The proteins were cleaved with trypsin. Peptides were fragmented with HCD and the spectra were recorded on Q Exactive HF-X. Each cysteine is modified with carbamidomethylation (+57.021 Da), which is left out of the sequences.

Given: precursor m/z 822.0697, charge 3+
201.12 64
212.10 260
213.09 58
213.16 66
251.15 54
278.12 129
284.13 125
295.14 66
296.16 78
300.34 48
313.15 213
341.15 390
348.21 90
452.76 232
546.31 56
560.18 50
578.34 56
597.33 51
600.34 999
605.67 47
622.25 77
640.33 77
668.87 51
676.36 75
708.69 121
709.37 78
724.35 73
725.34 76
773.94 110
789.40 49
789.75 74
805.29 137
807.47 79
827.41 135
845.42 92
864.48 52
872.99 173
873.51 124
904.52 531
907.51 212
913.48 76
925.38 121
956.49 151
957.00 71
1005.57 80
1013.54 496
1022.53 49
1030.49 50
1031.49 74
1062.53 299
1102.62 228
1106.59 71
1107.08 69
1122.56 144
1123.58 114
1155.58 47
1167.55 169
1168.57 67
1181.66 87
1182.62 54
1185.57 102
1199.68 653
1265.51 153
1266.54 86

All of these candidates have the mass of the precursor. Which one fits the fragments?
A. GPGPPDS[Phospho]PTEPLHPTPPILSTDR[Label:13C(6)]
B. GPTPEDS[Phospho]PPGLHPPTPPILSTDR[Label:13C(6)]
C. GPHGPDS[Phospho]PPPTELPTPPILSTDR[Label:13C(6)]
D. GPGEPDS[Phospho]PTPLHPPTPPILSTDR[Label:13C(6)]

D
The b and y ions that match come to 9 for A, 12 for B, 8 for C and 17 for D.

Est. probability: 0.95
Marked peaks:
mz,ion
201.12,internal LS
212.10,b3
213.09,internal PD
251.15,internal LH
284.13,internal PGE
296.16,y2
313.15,a4
341.15,b4
348.21,internal PLH
452.76,y8^2
546.31,internal PTPLH
597.33,y5
600.34,y11^2
622.25,b7-H3PO4
668.87,y12^2
773.94,y14^2
789.40,precursor-H3PO4^3
807.47,y7
864.48,y16-NH3^2
872.99,y16^2
904.52,y8
907.51,y17-H3PO4^2
956.49,y17^2
1005.57,y9
1013.54,y19-H3PO4^2
1030.49,b11-H3PO4
1062.53,y19^2
1102.62,y10
1167.55,b12-H3PO4
1181.66,y11-H2O
1199.68,y11
1265.51,b12